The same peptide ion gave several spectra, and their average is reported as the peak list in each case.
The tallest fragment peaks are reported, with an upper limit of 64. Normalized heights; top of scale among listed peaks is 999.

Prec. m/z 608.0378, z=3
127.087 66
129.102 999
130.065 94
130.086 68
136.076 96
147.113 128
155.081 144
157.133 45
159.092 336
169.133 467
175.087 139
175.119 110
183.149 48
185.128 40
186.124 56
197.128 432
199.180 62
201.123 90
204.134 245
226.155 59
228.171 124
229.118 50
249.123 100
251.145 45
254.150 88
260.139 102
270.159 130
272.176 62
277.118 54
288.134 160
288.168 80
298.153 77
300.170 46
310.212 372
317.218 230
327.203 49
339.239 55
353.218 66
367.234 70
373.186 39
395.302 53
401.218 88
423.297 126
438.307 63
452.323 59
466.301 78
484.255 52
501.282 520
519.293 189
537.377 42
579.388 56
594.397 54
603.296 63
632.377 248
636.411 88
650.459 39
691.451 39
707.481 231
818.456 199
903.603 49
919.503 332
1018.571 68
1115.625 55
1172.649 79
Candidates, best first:
* VKPVLLGPVTWLW(+15.99)LGK: confident, 99%
Chemical formula: C91H144N20O19; Calculated mass: 1821.0917 Da; Intensity explained: 61%; Backbone bonds with an ion: 12 of 15; Species: Escherichia coli; Order not fixed by the main ion series: V1-K2, P3-L5
Identified fragments: {"129.10": "y(1)-H2O", "130.09": "y(1)-NH3", "147.11": "y(1)", "159.09": "imm W", "186.12": "y(2)-H2O", "204.13": "y(2)", "228.17": "b(2)", "254.15": "internal-GPV", "310.21": "internal-PVL", "317.22": "y(3)", "367.23": "internal-LGPV", "373.19": "internal-W(+15.99)LG", "401.22": "y(6)-NH3^2+", "423.30": "internal-PVLL", "438.31": "internal-KPVL", "484.26": "internal-PVTW", "501.28": "y(4)-H2O", "519.29": "y(4)", "537.38": "b(5)", "603.30": "internal-TWLW(+15.99)", "632.38": "y(5)", "650.46": "b(6)", "707.48": "b(7)", "818.46": "y(6)", "903.60": "b(9)", "919.50": "y(7)", "1018.57": "y(8)", "1115.63": "y(9)", "1172.65": "y(10)"}

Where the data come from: Sample origin: Escherichia coli. Which fragmentation method? HCD.